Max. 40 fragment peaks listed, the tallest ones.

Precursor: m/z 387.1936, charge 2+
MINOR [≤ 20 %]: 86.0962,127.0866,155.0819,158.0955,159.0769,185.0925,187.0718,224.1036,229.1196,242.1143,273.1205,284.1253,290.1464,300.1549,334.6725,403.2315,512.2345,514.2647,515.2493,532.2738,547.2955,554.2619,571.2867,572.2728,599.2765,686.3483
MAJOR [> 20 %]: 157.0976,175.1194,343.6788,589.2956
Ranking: {"SPGELDR": "99%"}
PTMs: none | Error: +1.4 ppm | Precursor neutral mass: 772.373 Da | Order not shown by the fragments: none
Fragment annotation: 175.1194 (y1); 290.1464 (y2); 403.2315 (y3); 532.2738 (y4); 589.2956 (y5); 686.3483 (y6); 343.6788 (y6^2); 185.0925 (b2); 242.1143 (b3); 158.0955 (y1-17); 273.1205 (y2-17); 514.2647 (y4-18); 515.2493 (y4-17); 571.2867 (y5-18); 572.2728 (y5-17); 334.6725 (y6-18^2); 224.1036 (b3-18); 157.0976 (a2); 127.0866 (internal-PG-28); 155.0819 (internal-PG); 159.0769 (internal-GE-28); 187.0718 (internal-GE); 229.1196 (internal-LD); 284.1253 (internal-PGE); 300.1549 (internal-GEL); 512.2345 (internal-PGELD); 86.0962 (L/I immonium)

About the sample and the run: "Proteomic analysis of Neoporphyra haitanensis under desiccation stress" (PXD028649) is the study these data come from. Sample organism: Pyropia haitanensis. Digested with trypsin. Spectra were acquired by HCD fragmentation; the instrument was Orbitrap Fusion Lumos.